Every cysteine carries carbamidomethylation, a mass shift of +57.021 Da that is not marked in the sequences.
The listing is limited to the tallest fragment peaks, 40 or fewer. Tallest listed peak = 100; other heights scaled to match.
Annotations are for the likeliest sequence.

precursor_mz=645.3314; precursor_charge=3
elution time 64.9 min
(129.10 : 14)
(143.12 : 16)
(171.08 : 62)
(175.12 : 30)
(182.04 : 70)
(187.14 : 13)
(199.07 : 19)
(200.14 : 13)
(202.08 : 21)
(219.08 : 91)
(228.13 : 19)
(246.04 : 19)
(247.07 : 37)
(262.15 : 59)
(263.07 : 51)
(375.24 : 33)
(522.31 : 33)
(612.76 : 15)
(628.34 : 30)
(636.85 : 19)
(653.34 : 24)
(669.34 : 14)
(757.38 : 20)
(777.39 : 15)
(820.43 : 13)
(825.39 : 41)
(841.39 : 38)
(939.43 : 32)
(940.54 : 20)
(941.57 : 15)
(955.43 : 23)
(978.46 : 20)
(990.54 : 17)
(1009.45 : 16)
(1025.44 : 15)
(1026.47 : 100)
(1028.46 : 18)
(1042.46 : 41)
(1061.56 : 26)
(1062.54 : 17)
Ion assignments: 175.12 (y1); 628.34 (y5); 757.38 (y6)
First choice: NFKVQFENAVEPEQVR
Confidence in the match: 60%
Neutral mass: 1932.972 Da
Further peaks fit a co-eluting peptide: DM[Oxidation]SNGDMFLSR, charge 2, m/z 644.77; its peaks: 262.15 (y2); 263.07 (b2); 375.24 (y3); 522.31 (y4); 653.34 (y5); 825.39 (y7); 939.43 (y8); 1026.47 (y9)

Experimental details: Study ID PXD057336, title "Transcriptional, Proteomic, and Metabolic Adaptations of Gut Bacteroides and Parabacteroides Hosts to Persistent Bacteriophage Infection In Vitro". Protease for the digest: trypsin. Instrument: Orbitrap Exploris 480 (fragmentation by HCD).